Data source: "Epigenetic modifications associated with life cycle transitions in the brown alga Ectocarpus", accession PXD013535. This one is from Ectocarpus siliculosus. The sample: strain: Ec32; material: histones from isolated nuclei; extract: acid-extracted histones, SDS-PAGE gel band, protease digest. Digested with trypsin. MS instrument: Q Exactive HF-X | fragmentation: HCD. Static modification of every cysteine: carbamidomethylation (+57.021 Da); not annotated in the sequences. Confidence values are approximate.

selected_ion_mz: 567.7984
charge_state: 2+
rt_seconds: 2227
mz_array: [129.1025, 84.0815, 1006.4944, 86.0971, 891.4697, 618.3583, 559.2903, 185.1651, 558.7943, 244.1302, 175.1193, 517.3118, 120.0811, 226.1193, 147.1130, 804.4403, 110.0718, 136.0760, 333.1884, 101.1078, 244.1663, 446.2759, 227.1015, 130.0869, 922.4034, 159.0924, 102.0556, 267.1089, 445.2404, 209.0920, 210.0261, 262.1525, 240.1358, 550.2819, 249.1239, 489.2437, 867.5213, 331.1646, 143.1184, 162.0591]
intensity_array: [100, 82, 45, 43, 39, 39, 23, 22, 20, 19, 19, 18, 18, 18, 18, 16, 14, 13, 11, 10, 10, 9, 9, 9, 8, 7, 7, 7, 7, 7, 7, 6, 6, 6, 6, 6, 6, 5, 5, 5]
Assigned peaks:
y1	175.1193
y2	262.1525
y3	333.1884
y4	446.2759
y5	517.3118
y6	618.3583
y7	804.4403
y8	891.4697
y9	1006.4944
b2	244.1302
b3	331.1646
b2-H2O	226.1193
b2-NH3	227.1015
a1	101.1078
p-H2O++	558.7943
p-NH3++	559.2903
immonium K-NH3	84.0815
immonium L/I	86.0971
immonium W	159.0924
Peptide candidates:
* KDSWTALASR: 0.99
Formula: C49H79N15O16 | Share of listed intensity explained: 61% | Bonds covered: 9 of 9 | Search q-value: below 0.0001 | Taxon: Ectocarpus siliculosus | Measured neutral mass: 1133.582 Da | Order not fixed by the main ion series: none